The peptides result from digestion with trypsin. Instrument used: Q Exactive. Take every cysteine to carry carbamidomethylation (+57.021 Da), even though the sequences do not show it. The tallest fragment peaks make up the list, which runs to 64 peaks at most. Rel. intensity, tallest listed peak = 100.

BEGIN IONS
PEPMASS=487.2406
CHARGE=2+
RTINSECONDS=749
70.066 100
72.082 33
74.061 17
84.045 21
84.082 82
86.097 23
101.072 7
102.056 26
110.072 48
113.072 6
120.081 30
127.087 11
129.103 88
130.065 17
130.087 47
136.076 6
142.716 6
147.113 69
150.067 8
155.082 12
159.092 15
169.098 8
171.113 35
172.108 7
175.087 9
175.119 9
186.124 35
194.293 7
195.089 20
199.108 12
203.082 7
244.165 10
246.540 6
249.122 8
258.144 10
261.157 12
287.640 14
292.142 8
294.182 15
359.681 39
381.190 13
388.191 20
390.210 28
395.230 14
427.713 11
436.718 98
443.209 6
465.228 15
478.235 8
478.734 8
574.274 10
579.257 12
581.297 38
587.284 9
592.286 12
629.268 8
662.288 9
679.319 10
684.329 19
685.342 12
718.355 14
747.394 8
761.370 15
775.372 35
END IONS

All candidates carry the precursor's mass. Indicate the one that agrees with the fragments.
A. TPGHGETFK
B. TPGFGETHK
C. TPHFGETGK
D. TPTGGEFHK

A

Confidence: 0.99
Explained peaks: 70.066 imm(P), 74.061 a1, 84.045 imm(E-H2O), 84.082 imm(K-NH3), 102.056 imm(E), 110.072 imm(H), 120.081 imm(F), 127.087 internal PG-CO, 129.103 y1-H2O, 130.087 y1-NH3, 147.113 y1, 155.082 internal PG, 171.113 a2, 195.089 internal GH, 199.108 b2, 249.122 internal TF, 292.142 internal PGH, 294.182 y2, 359.681 y6 2+, 388.191 y7 2+, 395.230 y3, 427.713 y8-H2O 2+, 436.718 y8 2+, 478.235 precursor-H2O 2+, 478.734 precursor-NH3 2+, 579.257 b6, 581.297 y5, 662.288 b7-H2O, 718.355 y6, 775.372 y7